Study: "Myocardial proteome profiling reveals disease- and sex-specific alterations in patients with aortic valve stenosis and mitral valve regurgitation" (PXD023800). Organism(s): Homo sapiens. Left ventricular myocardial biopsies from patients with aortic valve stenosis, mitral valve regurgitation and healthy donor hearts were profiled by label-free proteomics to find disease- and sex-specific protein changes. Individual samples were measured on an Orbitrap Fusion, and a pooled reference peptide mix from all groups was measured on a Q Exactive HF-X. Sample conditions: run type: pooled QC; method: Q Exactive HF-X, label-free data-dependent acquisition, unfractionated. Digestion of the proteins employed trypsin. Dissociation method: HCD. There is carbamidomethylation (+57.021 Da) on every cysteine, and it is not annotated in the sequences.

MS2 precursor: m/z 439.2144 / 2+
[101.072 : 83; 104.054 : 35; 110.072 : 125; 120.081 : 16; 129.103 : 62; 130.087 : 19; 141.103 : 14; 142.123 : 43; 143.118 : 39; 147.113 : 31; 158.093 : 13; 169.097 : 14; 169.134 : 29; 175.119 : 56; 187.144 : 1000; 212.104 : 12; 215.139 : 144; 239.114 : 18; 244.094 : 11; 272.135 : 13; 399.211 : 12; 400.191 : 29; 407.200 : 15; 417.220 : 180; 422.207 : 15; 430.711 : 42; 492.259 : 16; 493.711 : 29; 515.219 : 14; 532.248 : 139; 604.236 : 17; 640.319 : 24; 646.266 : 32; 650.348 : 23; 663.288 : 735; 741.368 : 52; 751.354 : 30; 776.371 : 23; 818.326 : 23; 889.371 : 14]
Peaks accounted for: y1 +R = 175.119, y3 +QN = 417.220, y4 +D = 532.248, y5 +M = 663.288, y6 +I = 776.371, b2 +TI = 215.139, y1-NH3 = 158.093, y2-NH3 = 272.135, y3-H2O = 399.211, y3-NH3 = 400.191, y4-NH3 = 515.219, y5-NH3 = 646.266, a2 = 187.144, int DQ = 244.094, imm Q = 101.072, imm M = 104.054
Rank 1: TIMDQNR (65%) / TLMDQNR (35%)
Observed mass: 876.414 Da